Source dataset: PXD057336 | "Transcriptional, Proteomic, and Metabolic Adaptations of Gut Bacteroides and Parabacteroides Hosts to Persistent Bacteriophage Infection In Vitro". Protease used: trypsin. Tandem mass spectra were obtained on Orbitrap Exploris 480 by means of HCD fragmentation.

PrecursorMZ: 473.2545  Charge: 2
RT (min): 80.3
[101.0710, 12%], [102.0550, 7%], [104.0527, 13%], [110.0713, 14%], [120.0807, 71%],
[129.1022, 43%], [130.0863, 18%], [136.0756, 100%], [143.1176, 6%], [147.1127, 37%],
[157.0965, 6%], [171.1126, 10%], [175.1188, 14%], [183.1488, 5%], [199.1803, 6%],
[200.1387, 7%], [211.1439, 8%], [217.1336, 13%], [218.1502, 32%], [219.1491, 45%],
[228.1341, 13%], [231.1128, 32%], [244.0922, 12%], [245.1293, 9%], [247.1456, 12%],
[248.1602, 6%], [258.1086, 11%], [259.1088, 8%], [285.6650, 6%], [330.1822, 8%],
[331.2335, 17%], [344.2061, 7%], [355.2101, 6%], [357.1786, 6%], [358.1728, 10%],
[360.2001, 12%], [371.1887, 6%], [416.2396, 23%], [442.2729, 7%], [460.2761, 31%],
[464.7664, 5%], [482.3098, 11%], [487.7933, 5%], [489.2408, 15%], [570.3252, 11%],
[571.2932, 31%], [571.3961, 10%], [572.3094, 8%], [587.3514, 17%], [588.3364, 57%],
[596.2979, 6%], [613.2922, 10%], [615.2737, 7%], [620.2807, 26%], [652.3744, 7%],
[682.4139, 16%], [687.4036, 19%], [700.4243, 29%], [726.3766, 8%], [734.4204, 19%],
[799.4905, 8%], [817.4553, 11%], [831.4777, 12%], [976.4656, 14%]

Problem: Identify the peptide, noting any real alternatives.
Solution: (pyro)-QFVQELAK
Estimated confidence: 99%
Other possibilities: none

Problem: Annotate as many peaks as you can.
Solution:
immonium F: 120.0807
y(5): 588.3364
y(1)-H2O: 129.1022
y(1): 147.1127
a(2): 231.1128
y(2): 218.1502
y(4): 460.2761
y(6): 687.4036
y(1)-NH3: 130.0863
y(3): 331.2335
immonium Q: 101.0710
y(5)-H2O: 570.3252
y(7)-NH3: 817.4553
b(3): 358.1728
b(2): 259.1088
a(3): 330.1822
y(6)^2: 344.2061
y(4)-H2O: 442.2729
y(2)-H2O: 200.1387
immonium E: 102.0550
b(5): 615.2737
y(5)-H2O^2: 285.6650
int. VQE: 357.1786

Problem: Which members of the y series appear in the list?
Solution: y1, y2, y3, y4, y5 and y6.